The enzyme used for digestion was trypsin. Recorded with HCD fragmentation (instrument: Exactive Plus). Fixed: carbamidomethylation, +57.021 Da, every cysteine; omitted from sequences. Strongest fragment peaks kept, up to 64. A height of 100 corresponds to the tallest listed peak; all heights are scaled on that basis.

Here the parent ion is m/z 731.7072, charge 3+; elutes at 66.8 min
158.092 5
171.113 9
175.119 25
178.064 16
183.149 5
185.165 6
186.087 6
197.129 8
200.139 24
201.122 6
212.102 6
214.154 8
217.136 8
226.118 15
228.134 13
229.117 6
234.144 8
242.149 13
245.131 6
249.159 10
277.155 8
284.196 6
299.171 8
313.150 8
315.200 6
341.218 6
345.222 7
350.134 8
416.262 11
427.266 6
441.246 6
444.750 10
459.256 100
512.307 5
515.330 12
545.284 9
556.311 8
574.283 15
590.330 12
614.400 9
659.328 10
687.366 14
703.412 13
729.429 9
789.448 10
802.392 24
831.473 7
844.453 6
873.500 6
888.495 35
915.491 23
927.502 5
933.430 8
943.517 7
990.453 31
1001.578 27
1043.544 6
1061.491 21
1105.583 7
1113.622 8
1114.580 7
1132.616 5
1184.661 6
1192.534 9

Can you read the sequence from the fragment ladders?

The neutral mass calculated from the precursor m/z 731.7072 and charge 3+ is 2192.100 Da.

Take water plus a proton (19.018) as the start and read the y series from the C-terminus:
y2 234.144: +215.126 = a gap that could be K + S
y4 459.256: +225.112 = a gap that could be P + Q
y5 574.283: +115.027 = D
y6 687.366: +113.083 = L/I
y7 802.392: +115.026 = D
y8 933.430: +131.038 = M
y9 990.453: +57.023 = G
y10 1061.491: +71.038 = A
y11 1192.534: +131.043 = M
Subtracting the last y ion from MH+: 1000.57 = an unresolved gap

Here is the b series, read from the N-terminus and starting from a proton (1.007):
b(n) 427.266: +426.259 = an unresolved gap
b(n) 590.330: +163.064 = Y
b(n) 703.412: +113.082 = L/I
b(n) 831.473: +128.061 = Q
b(n) 888.495: +57.022 = G
b(n) 1001.578: +113.083 = L/I
b(n) 1132.616: +131.038 = M

Putting the steps together: [426.259 Da]YLQGLMAGMDLD[225.112 Da][215.126 Da]. This is not a full sequence. L stands for leucine or isoleucine, which have the same mass.

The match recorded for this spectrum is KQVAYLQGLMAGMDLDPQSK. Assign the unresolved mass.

426.259: KQVA, 426.259 by calculation
225.112: PQ, 225.111 by calculation
215.126: SK, 215.127 by calculation
Its calculated mass is 2192.097 Da, and the precursor gives 2192.100.

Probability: 0.99
Explained peaks: 234.144 (y2); 459.256 (y4); 574.283 (y5); 687.366 (y6); 802.392 (y7); 933.430 (y8); 990.453 (y9); 1061.491 (y10); 1192.534 (y11); 427.266 (b4); 590.330 (b5); 703.412 (b6); 831.473 (b7); 888.495 (b8); 444.750 (b8^2+); 1001.578 (b9); 1132.616 (b10); 441.246 (y4-H2O); 158.092 (QG-CO internal); 171.113 (VA internal); 186.087 (QG internal); 200.139 (QV-CO internal); 201.122 (DL-CO internal); 214.154 (LQ-CO internal); 217.136 (LM-CO internal); 226.118 (PQ internal); 228.134 (QV internal); 229.117 (DL internal); 242.149 (LQ internal); 245.131 (LM internal); 249.159 (YL-CO internal); 277.155 (YL internal); 299.171 (QVA internal); 313.150 (PQS internal)